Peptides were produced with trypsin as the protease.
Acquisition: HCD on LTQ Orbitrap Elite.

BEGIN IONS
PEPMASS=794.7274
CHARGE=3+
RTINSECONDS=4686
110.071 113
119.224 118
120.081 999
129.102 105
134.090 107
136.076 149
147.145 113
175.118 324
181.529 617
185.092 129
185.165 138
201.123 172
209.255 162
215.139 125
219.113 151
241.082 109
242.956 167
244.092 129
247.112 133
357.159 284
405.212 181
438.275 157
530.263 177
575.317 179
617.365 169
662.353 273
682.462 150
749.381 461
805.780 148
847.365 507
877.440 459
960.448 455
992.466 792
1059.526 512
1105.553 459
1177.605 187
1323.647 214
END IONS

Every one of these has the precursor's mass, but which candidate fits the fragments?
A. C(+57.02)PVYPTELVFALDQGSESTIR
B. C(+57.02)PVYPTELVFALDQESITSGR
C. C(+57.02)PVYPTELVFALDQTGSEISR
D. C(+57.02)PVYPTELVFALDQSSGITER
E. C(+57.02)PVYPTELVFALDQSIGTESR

D, which is C(+57.02)PVYPTELVFALDQSSGITER.

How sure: very strong
Fragment matches: Imm-F = 120.081; y9 = 992.466; b9 = 1059.526; b7 = 847.365; y7 = 749.381; y10 = 1105.553; y8 = 877.440; b8 = 960.448; y1 = 175.118; b3 = 357.159; y6 = 662.353; y12 = 1323.647; y3 = 405.212; y5 = 575.317; internal FA = 219.113; Imm-Y = 136.076; internal DQ = 244.092; internal IT = 215.139